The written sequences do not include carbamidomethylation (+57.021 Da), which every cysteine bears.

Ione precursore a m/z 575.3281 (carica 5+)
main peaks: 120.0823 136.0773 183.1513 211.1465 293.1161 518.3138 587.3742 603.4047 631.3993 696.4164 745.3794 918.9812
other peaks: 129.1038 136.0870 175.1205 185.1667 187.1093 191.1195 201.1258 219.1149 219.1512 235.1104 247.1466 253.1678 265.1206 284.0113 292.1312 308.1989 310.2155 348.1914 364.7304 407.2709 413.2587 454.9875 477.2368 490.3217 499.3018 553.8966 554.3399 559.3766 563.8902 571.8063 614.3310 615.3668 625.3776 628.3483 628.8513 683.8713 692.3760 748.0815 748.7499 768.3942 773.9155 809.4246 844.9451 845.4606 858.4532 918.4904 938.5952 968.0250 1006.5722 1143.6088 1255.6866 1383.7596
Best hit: IRFTLPPLVFAAYQLAFRYKENSK, probability 99%
Modified residues: none
Chemical formula: C138H210N34O33
Source protein: Vacuolar protein sorting-associated protein 35 (VPS35, Q96QK1)
Organism: Homo sapiens
Precursor neutral mass: 2871.604 Da
Stretches of unproven order: I1-T4, A16-R18, Y19-K20, N22-K24
Explained peaks: {"120.0823": "immonium F", "129.1038": "y1-H2O", "136.0773": "immonium Y", "183.1513": "internal-LP-CO", "191.1195": "internal-FA-CO", "211.1465": "internal-LP", "219.1149": "internal-FA", "219.1512": "internal-VF-CO", "235.1104": "internal-AY", "247.1466": "internal-VF", "253.1678": "b2-NH3", "292.1312": "internal-YQ", "308.1989": "internal-LPP", "310.2155": "internal-PLV", "348.1914": "y3", "364.7304": "b6(2+)", "407.2709": "internal-PPLV", "413.2587": "b7(2+)", "477.2368": "y4", "490.3217": "a4", "518.3138": "b4", "554.3399": "internal-PPLVF", "571.8063": "y9(2+)", "603.4047": "a5", "625.3776": "internal-PPLVFA", "628.3483": "y10(2+)", "628.8513": "y10(2+) iso1", "631.3993": "b5", "683.8713": "y11-NH3(2+)", "692.3760": "y11(2+)", "748.0815": "y19(3+)", "768.3942": "y6", "773.9155": "y12(2+)", "809.4246": "y13(2+)", "844.9451": "y14(2+)", "918.4904": "y15(2+)", "938.5952": "b8", "968.0250": "y16(2+)", "1255.6866": "y10", "1383.7596": "y11"}

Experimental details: In terms of species, the sample is from Homo sapiens. The digestion used trypsin. Frag. method: HCD.